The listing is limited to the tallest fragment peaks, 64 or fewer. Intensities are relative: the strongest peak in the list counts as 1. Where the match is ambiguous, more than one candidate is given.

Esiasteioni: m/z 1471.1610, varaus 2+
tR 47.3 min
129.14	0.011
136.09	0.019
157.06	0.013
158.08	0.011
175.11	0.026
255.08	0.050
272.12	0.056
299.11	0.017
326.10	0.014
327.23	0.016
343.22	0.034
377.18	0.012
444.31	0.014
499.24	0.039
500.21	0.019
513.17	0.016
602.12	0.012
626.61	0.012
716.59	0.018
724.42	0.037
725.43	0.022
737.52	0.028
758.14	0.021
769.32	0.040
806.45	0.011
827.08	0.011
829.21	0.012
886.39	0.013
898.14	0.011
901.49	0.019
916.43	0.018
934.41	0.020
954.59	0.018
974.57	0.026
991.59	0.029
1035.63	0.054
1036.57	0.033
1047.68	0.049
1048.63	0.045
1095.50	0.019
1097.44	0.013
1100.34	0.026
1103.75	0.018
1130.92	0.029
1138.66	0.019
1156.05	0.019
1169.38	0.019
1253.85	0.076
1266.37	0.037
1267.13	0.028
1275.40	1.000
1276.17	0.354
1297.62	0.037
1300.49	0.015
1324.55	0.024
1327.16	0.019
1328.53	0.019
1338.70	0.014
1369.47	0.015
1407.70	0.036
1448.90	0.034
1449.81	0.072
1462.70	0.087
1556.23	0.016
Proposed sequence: GGYDGYRPSFSNTPNSGYSQSQFTAPR
Posterior probability: 90%
Modified residues: none; Molecular formula: C128H181N37O44; Mass error: +0.4 ppm; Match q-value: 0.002; Measured neutral mass: 2940.307 Da; Residues the ladder does not order: G1-D4, G5-R7, P8-F10, S11-S19, Q20-T24
Identified fragments:
| m/z | ion |
|---|---|
| 1275.40 | y23++ |
| 272.12 | y2 |
| 255.08 | y2-NH3 |
| 769.32 | b7 |
| 343.22 | y3 |
| 1100.34 | b10 |
| 175.11 | y1 |
| 934.41 | y8 |

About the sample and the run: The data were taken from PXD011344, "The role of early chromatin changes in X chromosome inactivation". Sample from Mus musculus. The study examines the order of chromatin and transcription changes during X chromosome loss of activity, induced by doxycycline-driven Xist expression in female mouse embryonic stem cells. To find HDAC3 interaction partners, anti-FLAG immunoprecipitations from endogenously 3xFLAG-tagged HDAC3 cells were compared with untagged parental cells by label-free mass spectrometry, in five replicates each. Sample conditions: strain: TX1072 female embryonic stem cell line or derived clone; material: embryonic stem cell nuclear extract; extract: anti-FLAG immunoprecipitation, on-bead digest. The proteins had been digested by trypsin. MS/MS on Orbitrap Fusion, fragmentation by HCD. Fragment m/z values are accurate only to about 0.5.